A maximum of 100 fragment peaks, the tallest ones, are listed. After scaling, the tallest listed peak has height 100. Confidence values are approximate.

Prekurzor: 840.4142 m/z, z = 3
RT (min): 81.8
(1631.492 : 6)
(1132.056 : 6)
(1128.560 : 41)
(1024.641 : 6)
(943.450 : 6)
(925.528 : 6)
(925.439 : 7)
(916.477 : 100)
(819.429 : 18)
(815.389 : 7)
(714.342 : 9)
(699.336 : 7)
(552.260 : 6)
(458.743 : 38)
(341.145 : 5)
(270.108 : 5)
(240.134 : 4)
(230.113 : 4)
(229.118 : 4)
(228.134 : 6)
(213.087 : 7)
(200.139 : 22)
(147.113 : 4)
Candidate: [Carbamidomethyl]-GLTEQQTQFTSLPDPPEVEFAK
How sure: 35%
Other candidates: anything else (prob. 65%)
Measured neutral mass: 2518.221 Da
Interpreted peaks: y(1) at 147.113, y(7) at 819.429, y(8) at 916.477, y(8)^2 at 458.743, y(10) at 1128.560, b(2) at 228.134, b(6) at 714.342, b(7) at 815.389, b(8) at 943.450, b(8)-H2O at 925.439, a(2) at 200.139, int PD at 213.087, int EV at 229.118, int QT at 230.113, int PPEVEF at 699.336

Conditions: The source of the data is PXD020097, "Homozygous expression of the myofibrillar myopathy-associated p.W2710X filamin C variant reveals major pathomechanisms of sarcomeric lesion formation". Organism(s): Mus musculus. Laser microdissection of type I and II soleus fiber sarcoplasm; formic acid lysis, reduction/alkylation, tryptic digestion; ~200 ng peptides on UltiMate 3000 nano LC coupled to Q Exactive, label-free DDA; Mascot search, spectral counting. The proteins underwent trypsin digestion. Run on Q Exactive.